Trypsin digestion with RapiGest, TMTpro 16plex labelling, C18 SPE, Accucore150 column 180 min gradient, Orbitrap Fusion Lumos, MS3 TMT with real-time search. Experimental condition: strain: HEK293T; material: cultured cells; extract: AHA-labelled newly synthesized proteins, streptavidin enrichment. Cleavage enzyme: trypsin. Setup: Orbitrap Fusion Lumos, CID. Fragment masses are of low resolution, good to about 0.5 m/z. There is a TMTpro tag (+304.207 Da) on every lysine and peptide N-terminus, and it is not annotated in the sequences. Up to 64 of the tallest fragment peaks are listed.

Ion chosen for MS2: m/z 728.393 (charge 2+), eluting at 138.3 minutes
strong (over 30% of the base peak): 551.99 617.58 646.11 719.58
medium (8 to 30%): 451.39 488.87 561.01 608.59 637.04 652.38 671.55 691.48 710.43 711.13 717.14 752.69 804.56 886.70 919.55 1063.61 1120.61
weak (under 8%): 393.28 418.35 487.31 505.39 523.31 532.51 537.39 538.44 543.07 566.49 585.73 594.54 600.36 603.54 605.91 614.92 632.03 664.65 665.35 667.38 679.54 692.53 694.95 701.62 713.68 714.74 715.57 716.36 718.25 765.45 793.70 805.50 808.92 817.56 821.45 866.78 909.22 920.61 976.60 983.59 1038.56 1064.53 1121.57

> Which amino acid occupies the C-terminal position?
F = phenylalanine.

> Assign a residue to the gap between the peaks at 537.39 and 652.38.
Gap: 114.99 | Match: aspartate (D) | Residue mass: 115.03

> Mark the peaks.
* 393.28 = y4
* 537.39 = y6
* 652.38 = y7
* 765.45 = y8
* 1038.56 = y10
* 418.35 = b1
* 505.39 = b2
* 691.48 = b3
* 804.56 = b4
* 919.55 = b5
* 976.60 = b6
* 1063.61 = b7
* 1120.61 = b8
* 487.31 = b2-H2O
* 719.58 = prec-H2O++
* 692.53 = b3 isotope
* 805.50 = b4 isotope
* 920.61 = b5 isotope
* 1064.53 = b7 isotope
* 1121.57 = b8 isotope

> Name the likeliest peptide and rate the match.
LSWLDGSGLGF, 99%

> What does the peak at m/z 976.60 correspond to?
Peak m/z 976.60 -> b6: the first 6 residues (LSWLDG), charge 1+.